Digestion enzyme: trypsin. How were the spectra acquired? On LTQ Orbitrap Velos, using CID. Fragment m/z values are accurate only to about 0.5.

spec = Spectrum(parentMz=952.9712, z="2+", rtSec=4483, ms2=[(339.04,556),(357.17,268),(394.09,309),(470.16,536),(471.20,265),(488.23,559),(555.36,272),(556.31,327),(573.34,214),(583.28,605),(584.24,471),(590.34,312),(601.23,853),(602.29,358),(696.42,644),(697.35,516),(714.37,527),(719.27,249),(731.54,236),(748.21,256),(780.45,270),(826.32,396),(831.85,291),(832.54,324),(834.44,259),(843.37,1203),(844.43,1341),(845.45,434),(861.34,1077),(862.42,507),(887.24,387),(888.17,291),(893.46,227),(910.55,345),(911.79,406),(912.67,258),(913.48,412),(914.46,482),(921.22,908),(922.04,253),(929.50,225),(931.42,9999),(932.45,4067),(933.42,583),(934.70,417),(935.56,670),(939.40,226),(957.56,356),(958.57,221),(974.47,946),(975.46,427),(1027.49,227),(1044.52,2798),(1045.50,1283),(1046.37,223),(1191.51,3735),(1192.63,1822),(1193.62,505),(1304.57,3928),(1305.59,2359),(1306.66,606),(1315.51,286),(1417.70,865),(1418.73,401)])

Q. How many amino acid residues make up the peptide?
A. It contains 16 residues.

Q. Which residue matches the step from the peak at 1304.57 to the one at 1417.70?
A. For a gap of 113.13, the match is leucine or isoleucine (L/I), with residue mass 113.08.

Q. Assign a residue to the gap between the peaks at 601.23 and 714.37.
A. The residue mass of leucine or isoleucine (L/I) is 113.08, which matches the gap of 113.14.

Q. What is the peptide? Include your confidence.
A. ELNMIIM(+15.99)LPDENTDLK - secure

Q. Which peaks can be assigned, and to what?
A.
| m/z | ion |
|---|---|
| 590.34 | y5 |
| 719.27 | y6 |
| 834.44 | y7 |
| 931.42 | y8 |
| 1044.52 | y9 |
| 1191.51 | y10 |
| 1304.57 | y11 |
| 1417.70 | y12 |
| 831.85 | y14^2 |
| 488.23 | b4 |
| 601.23 | b5 |
| 714.37 | b6 |
| 861.34 | b7 |
| 974.47 | b8 |
| 1315.51 | b11 |
| 913.48 | y8-H2O |
| 914.46 | y8-NH3 |
| 1027.49 | y9-NH3 |
| 470.16 | b4-H2O |
| 583.28 | b5-H2O |
| 696.42 | b6-H2O |
| 843.37 | b7-H2O |
| 844.43 | b7-NH3 |
| 602.29 | b5 isotope |
| 845.45 | b7-NH3 isotope |
| 862.42 | b7 isotope |
| 932.45 | y8 isotope |
| 975.46 | b8 isotope |
| 1045.50 | y9 isotope |
| 1192.63 | y10 isotope |
| 1305.59 | y11 isotope |
| 1418.73 | y12 isotope |

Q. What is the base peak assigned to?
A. mz=931.42; ion=y8; description=the last 8 residues (PDENTDLK), charge 1+

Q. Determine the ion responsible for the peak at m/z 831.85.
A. Assignment for m/z 831.85: y14^2, i.e. the last 14 residues (NMIIMLPDENTDLK), charge 2+.